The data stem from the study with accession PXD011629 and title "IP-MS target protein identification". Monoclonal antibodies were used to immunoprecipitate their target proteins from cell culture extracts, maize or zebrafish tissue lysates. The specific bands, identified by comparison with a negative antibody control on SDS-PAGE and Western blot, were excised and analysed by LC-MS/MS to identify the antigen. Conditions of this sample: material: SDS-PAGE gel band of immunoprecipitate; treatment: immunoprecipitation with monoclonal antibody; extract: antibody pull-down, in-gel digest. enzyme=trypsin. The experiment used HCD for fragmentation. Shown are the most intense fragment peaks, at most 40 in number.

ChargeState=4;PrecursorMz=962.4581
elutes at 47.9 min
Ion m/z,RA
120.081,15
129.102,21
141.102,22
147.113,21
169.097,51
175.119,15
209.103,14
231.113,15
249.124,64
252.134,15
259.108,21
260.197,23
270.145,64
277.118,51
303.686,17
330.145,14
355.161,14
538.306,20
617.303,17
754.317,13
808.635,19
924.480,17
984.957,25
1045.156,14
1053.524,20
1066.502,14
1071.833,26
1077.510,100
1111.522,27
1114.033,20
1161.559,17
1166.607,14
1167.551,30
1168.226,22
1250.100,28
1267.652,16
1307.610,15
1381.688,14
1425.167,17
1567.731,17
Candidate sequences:
1. EFAPATPPSTPHN[Deamidated]SSVGSLSENEQNTIEKEEFMLK (45%)
2. EFAPATPPSTPHNSSVGSLSENEQNTIEKEEFMLK at M+1 (25%)
3. EFAPATPPSTPHNSSVGSLSEN[Deamidated]EQNTIEKEEFMLK (5%)
Fragment ions for the leading candidate: immonium F (120.08), y1-H2O (129.10), internal AP-CO (141.10), y1 (147.11), internal AP (169.10), a2 (249.12), internal PAT-H2O (252.13), b2-H2O (259.11), y2 (260.20), internal PAT (270.15), b2 (277.12), b3-H2O (330.15), y4 (538.31), internal PPSTPH (617.30), y7 (924.48), y16^2 (984.96), y28^3 (1045.16), y8 (1053.52), y29^3 (1077.51), y9 (1166.61), y22^2 (1250.10), y10 (1267.65), y23^2 (1307.61), y11 (1381.69)